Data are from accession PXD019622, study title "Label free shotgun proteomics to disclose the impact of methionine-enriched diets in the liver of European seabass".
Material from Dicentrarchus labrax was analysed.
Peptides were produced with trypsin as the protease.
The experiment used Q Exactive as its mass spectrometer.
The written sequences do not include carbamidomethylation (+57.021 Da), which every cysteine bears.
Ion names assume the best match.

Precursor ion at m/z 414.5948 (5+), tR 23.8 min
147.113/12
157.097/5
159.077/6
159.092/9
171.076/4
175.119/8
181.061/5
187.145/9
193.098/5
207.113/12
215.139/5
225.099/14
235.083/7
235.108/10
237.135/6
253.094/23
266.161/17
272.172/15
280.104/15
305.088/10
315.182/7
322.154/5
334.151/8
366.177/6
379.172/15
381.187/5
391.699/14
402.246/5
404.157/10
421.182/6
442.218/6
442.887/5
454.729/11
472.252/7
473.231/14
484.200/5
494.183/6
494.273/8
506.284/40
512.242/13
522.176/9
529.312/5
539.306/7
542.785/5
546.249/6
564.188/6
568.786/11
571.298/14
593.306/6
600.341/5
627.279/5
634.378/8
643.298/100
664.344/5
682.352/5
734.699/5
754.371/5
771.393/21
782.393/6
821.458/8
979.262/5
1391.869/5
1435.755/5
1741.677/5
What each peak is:
* 643.298 = y5
* 771.393 = y6
* 272.172 = y2
* 512.242 = y8 2+
* 454.729 = y7 2+
* 568.786 = y9 2+
* 494.273 = internal LDHK
* 175.119 = y1
* 546.249 = y4
* 442.218 = y11 3+
* 366.177 = internal LDH
* 421.182 = b4-NH3
* 381.187 = internal DHK
* 322.154 = y5 2+
* 754.371 = y6-NH3
* 484.200 = internal SHVC
What it could be:
1. NSHVCFSTLDHKPCNPR [almost certain, 99%]
Modifications: only the fixed ones
Elemental formula: C86H133N29O27S2
Calculated monoisotopic mass: 2067.9367 Da
Error: +0.4 ppm
Matched intensity: 35%
Bond coverage: 9 of 16
Protein match: Protein phosphatase 1B (ppm1ba, A0A8P4KRQ5)
Position in protein: 172-188
Species: Dicentrarchus labrax
Precursor neutral mass: 2067.938 Da
Order not fixed by the main ion series: N1-F6, S7-T8, C14-N15